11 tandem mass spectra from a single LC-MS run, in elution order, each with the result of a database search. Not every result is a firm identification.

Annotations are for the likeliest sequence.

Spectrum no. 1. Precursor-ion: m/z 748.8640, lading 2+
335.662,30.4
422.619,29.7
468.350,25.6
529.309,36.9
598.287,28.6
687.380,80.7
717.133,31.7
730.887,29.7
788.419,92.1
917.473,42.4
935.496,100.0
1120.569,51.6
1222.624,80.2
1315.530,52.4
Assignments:
529.309 → y5
687.380 → y7
788.419 → y8
935.496 → y9
1120.569 → y11
917.473 → y9-H2O
Match: M(ox)QTGQFTSAPSAVR
Certainty: 90%
Monoisotopic mass: 1495.7089 Da
Explained intensity: 57%
Precursor neutral mass: 1495.713 Da
Order taken from the database: M1-T3, G4-Q5, S8-A9, P10-R14

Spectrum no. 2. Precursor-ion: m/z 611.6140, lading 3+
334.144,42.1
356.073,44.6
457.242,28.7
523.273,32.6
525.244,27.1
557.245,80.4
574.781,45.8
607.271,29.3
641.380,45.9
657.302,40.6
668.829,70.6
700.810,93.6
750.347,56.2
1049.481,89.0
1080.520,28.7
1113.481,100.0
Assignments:
523.273 → y4
1113.481 → y9
557.245 → y9^2
657.302 → y11^2
700.810 → y12^2
750.347 → y13^2
334.144 → b3
1049.481 → y9-CH4SO
525.244 → y9-CH4SO^2
Match: GFEVSTVGEEM(ox)QHNPR
Certainty: 90%
Monoisotopic mass: 1831.8159 Da
Explained intensity: 66%
Precursor neutral mass: 1831.820 Da
Order taken from the database: G1-E3, T6-V7, G8-Q12, H13-R16

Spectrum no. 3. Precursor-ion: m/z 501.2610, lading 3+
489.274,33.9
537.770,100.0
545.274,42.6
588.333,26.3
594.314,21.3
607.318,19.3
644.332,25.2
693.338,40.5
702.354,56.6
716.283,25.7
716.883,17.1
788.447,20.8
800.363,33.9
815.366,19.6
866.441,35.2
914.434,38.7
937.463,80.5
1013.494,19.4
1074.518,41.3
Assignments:
489.274 → y4
588.333 → y5
866.441 → y7
937.463 → y8
1074.518 → y9
537.770 → y9^2
594.314 → y10^2
914.434 → b8
1013.494 → b9
693.338 → y12-NH3^2
Match: VNTLHAYDVVDQK
Certainty: 99%
Monoisotopic mass: 1500.7573 Da
Explained intensity: 63%
Precursor neutral mass: 1500.761 Da
Order taken from the database: V1-T3, Y7-D8, V10-K13

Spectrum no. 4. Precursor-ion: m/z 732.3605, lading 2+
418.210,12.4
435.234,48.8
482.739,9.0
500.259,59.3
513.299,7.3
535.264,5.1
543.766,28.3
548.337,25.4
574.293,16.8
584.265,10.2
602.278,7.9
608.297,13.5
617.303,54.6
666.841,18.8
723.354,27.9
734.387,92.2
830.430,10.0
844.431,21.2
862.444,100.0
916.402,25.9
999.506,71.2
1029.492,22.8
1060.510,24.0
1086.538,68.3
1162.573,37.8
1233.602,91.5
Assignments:
435.234 → y3
734.387 → y6
862.444 → y7
999.506 → y8
500.259 → y8^2
1086.538 → y9
543.766 → y9^2
1233.602 → y10
617.303 → y10^2
666.841 → y11^2
602.278 → b5
916.402 → b8
1029.492 → b9
418.210 → y3-NH3
844.431 → y7-H2O
535.264 → y9-NH3^2
608.297 → y10-H2O^2
584.265 → b5-H2O
723.354 → precursor-H2O^2
Match: MVFSHQGEIPYR
Certainty: 99%
Monoisotopic mass: 1462.7027 Da
Explained intensity: 86%
Precursor neutral mass: 1462.706 Da
Order taken from the database: G7-E8, P10-R12

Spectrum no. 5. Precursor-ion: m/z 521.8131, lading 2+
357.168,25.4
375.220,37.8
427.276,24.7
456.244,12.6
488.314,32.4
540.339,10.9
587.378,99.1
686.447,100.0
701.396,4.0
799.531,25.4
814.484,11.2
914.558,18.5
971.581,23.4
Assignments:
488.314 → y4
587.378 → y5
686.447 → y6
799.531 → y7
914.558 → y8
971.581 → y9
456.244 → b5
Match: AGDLVVIDLK
Certainty: 99%
Monoisotopic mass: 1041.6070 Da
Explained intensity: 73%
Protein match: Peptidyl-prolyl cis-trans isomerase FKBP17-2, chloroplastic (FKBP17-2, Q9LDY5)
Species: Arabidopsis thaliana
Precursor neutral mass: 1041.612 Da
Order taken from the database: I7-K10

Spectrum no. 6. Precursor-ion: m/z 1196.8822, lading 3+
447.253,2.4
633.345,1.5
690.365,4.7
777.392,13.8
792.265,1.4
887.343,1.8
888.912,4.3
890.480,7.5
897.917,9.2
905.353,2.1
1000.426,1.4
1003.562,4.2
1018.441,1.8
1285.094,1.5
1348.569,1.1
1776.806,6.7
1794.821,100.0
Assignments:
897.917 → y15^2
1794.821 → b16
888.912 → y15-H2O^2
1776.806 → b16-H2O
Match: FADFNLMPPDWGANFAPWVSTMAQAYPC[+71.0371]LEK
Certainty: 60%
Precursor neutral mass: 3587.625 Da

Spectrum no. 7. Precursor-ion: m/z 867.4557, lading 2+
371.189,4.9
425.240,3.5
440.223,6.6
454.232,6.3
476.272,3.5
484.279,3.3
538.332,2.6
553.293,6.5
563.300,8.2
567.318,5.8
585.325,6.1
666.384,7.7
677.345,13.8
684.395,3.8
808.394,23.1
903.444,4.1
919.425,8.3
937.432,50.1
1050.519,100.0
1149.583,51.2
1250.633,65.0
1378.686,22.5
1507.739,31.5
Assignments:
476.272 → y4
563.300 → y5
677.345 → y6
808.394 → y7
937.432 → y8
1050.519 → y9
1149.583 → y10
1250.633 → y11
1378.686 → y12
1507.739 → y13
484.279 → b4
585.325 → b5
684.395 → b6
919.425 → y8-H2O
567.318 → b5-H2O
666.384 → b6-H2O
Match: ILEQTVIEMNSDLTK
Certainty: 99%
Monoisotopic mass: 1732.8917 Da
Explained intensity: 92%
Precursor neutral mass: 1732.897 Da
Order taken from the database: D12-K15

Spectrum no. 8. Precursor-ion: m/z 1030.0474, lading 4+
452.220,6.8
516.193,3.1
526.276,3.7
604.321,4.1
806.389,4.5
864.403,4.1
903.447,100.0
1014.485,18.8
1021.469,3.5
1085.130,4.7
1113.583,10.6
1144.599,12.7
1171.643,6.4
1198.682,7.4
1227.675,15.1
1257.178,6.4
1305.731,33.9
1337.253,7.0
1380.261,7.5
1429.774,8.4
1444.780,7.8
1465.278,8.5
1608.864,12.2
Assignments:
604.321 → y6
806.389 → y8
903.447 → y9
452.220 → y9^2
1144.599 → y11
1227.675 → b24^2
1305.731 → b26^2
1014.485 → y10-NH3
516.193 → int. PSDTD
Match: NTAASVGEITLKVTKSKPETGEVIGVFESLQPSDTDLGAK
Certainty: 60%
Precursor neutral mass: 4116.160 Da

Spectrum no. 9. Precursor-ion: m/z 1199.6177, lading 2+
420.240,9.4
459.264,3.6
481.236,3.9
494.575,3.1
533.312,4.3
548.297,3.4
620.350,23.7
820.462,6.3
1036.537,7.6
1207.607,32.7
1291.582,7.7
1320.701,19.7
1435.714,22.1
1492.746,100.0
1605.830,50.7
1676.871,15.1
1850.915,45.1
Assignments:
533.312 → y4
620.350 → y5
820.462 → y7
1036.537 → y9
1207.607 → y11
1320.701 → y12
1435.714 → y13
1492.746 → y14
1605.830 → y15
1676.871 → y16
1850.915 → y18
548.297 → b5
459.264 → b4-H2O
Match: LYSIASSALGDLGNSETVSLC[+71.0371]VK
Certainty: 90%
Precursor neutral mass: 2397.221 Da

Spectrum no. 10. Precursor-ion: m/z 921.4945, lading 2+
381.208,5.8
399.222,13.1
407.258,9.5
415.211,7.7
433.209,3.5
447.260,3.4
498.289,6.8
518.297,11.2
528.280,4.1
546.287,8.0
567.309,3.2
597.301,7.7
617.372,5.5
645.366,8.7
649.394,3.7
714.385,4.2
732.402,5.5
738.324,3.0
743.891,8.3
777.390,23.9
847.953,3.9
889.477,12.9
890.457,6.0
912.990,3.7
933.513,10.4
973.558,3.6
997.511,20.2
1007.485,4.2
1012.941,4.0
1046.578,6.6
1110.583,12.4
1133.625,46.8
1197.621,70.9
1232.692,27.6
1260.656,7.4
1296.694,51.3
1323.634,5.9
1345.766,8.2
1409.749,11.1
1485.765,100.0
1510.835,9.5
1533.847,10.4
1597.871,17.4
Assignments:
407.258 → y3
649.394 → y5
997.511 → y8
1110.583 → y9
1197.621 → y10
1296.694 → y11
1409.749 → y12
1510.835 → y13
1597.871 → y14
847.953 → y15^2
433.209 → b4
546.287 → b5
645.366 → b6
732.402 → b7
933.513 → y8-CH4SO
1133.625 → y10-CH4SO
1232.692 → y11-CH4SO
1533.847 → y14-CH4SO
528.280 → b5-H2O
714.385 → b7-H2O
518.297 → a5
617.372 → a6
912.990 → precursor-NH3^2
399.222 → int. PSTL
Match: FPSTLVSLSNM(ox)EIFIK
Certainty: 99%
Monoisotopic mass: 1840.9645 Da
Explained intensity: 62%
Precursor neutral mass: 1840.974 Da
Order taken from the database: S9-M11, E12-I13, F14-K16

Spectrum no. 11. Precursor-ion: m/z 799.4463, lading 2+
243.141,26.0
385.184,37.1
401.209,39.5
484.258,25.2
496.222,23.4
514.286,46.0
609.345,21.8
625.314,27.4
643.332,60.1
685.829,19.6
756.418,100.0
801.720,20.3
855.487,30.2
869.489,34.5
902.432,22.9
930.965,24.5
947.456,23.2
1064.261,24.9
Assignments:
401.209 → b4
514.286 → b5
756.418 → b7
869.489 → b8
385.184 → int. ANAQ
Match: ITGEILEIVAGANAQV
Certainty: 75%
Precursor neutral mass: 1596.878 Da

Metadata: Species of origin: Arabidopsis thaliana. The sample: strain: Col-0; time: 2.5 weeks growth; medium: soil, 16 hour photoperiod. Proteins were digested with trypsin. Data were collected on Q Exactive.